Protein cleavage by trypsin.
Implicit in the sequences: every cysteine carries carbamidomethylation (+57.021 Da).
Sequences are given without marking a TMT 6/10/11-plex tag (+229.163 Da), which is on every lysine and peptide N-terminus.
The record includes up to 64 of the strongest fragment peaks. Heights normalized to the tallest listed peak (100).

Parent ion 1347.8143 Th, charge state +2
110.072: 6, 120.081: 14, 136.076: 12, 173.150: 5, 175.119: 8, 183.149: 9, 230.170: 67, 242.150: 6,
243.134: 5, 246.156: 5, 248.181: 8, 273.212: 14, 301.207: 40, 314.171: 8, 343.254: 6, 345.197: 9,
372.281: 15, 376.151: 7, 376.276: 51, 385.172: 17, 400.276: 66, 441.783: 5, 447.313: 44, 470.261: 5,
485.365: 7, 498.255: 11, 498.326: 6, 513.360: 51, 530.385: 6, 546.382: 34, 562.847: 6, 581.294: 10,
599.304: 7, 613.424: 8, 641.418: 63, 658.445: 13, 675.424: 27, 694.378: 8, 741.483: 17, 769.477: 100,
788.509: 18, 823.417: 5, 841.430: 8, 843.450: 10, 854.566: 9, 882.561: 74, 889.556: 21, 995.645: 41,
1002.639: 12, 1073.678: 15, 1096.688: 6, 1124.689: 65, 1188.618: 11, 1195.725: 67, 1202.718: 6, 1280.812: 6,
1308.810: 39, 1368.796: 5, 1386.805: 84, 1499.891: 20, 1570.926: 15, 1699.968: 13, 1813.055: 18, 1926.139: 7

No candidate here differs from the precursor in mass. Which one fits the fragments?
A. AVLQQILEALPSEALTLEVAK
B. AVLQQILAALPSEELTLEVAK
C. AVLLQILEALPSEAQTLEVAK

Option A: AVLQQILEALPSEALTLEVAK. Match counts for b and y ions: 25 for A, 17 for B and 9 for C.

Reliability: very high
Fragment assignments: 376.276 y1, 447.313 y2, 546.382 y3, 675.424 y4, 788.509 y5, 889.556 y6, 1002.639 y7, 1073.678 y8, 1202.718 y9, 1386.805 y11, 1499.891 y12, 1570.926 y13, 1699.968 y14, 1813.055 y15, 1926.139 y16, 301.207 b1, 400.276 b2, 513.360 b3, 641.418 b4, 769.477 b5, 882.561 b6, 995.645 b7, 1124.689 b8, 1195.725 b9, 1308.810 b10, 1368.796 y11-H2O, 273.212 a1, 372.281 a2, 485.365 a3, 613.424 a4, 741.483 a5, 854.566 a6, 1096.688 a8, 1280.812 a10, 242.150 int(LQ), 243.134 int(LE), 314.171 int(LEA), 385.172 int(PSEA), 498.255 int(PSEAL), 599.304 int(PSEALT), 230.170 tag ion